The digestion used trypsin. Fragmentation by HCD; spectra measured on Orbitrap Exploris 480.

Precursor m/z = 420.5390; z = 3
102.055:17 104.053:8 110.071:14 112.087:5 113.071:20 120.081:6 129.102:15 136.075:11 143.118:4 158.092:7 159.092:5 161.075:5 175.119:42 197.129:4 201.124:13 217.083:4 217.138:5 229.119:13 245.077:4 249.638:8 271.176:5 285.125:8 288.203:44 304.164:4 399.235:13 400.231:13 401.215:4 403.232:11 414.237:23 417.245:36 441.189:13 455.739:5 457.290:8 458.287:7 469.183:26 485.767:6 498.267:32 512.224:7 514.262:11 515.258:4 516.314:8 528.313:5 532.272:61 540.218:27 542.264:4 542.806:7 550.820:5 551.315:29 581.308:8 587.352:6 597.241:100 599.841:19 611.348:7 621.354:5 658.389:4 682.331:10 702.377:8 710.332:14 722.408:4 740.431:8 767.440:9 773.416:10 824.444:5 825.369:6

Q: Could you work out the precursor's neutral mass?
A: Applying (m/z − 1.00728) × 3 yields 1258.595 Da.

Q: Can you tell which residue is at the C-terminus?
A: Arginine, symbol R.

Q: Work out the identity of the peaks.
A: 102.055 a1 | 110.071 imm(H) | 112.087 imm(R-NH3) | 136.075 imm(Y) | 158.092 y1-NH3 | 175.119 y1 | 201.124 LD-CO internal | 217.083 DE-CO internal | 229.119 LD internal | 245.077 DE internal | 271.176 y2-NH3 | 288.203 y2 | 304.164 y8^3+ | 399.235 y3-H2O | 417.245 y3 | 455.739 y8^2+ | 469.183 b4-H2O | 514.262 y4-H2O | 532.272 y4 | 540.218 b5-H2O | 597.241 b6-H2O | 702.377 y6 | 710.332 b7-H2O | 773.416 y7

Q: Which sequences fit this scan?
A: EGYHAGLDELR
Posterior probability: 0.99